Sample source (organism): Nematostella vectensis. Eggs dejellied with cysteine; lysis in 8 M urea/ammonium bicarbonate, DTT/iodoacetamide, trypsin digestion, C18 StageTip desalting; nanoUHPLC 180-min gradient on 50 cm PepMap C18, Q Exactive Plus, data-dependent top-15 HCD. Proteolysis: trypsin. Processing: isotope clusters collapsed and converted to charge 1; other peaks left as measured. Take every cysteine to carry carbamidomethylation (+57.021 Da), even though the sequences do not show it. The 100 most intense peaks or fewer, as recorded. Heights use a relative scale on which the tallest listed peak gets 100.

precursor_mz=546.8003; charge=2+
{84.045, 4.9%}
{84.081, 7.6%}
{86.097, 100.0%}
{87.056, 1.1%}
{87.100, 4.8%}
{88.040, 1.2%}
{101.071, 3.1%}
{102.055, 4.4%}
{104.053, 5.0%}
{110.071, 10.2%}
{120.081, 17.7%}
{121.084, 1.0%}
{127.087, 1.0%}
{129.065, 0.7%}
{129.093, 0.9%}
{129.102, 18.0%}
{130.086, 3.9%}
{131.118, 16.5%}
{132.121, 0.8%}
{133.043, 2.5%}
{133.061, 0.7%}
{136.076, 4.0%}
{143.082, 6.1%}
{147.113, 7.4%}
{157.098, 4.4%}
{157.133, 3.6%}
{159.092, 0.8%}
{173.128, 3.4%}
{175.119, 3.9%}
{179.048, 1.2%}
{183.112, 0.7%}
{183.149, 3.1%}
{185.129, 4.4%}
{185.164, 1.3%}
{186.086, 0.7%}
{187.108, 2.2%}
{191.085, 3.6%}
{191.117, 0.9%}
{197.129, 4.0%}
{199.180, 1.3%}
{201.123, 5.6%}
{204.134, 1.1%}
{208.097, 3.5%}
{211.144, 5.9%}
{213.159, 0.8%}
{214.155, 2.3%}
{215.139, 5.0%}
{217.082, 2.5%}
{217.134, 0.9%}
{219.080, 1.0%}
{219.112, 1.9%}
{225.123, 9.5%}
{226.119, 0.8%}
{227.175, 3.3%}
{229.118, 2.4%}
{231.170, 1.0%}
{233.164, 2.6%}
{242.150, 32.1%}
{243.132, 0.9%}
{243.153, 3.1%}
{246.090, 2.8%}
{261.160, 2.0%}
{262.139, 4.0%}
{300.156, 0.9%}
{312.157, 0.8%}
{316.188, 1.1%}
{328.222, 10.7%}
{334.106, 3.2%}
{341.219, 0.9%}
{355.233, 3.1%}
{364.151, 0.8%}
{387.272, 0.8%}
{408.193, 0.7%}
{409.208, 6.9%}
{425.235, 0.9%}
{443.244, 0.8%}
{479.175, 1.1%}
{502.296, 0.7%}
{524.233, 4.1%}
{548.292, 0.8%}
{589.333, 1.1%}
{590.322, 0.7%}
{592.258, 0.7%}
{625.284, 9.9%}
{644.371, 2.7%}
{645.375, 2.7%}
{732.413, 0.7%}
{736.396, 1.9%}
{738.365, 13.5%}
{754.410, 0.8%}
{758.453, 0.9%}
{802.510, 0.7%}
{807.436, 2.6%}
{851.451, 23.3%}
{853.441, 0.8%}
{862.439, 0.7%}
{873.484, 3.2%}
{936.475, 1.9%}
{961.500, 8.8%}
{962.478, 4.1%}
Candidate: IQILTDFDK
Confidence in the match: confident, 99%
Mods: none; Elemental formula: C50H81N11O16; Theoretical neutral mass: 1091.5863 Da; Precursor mass error: -0.2 ppm; Share of listed intensity explained: 68%; Bond coverage: 7 of 8; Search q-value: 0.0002; Protein's organism: Nematostella vectensis; Observed mass: 1091.586 Da; Residues the ladder does not order: I1-Q2
Interpreted peaks: imm(Q-NH3) (84.045), imm(K-NH3) (84.081), imm(L/I) (86.097), imm(L/I) iso1 (87.100), imm(D) (88.040), imm(Q) (101.071), imm(F) (120.081), imm(F) iso1 (121.084), y1-H2O (129.102), y1-NH3 (130.086), y1 (147.113), LT-H2O internal (197.129), IL-CO internal (199.180), a2 (214.155), LT internal (215.139), TD internal (217.082), b2-NH3 (225.123), IL internal (227.175), b2 (242.150), b2 iso1 (243.153), y2 (262.139), ILT internal (328.222), b3 (355.233), TDF internal (364.151), y3 (409.208), TDFD internal (479.175), y4 (524.233), y5 (625.284), y6 (738.365), y7 (851.451), y8-H2O (961.500), y8-NH3 (962.478)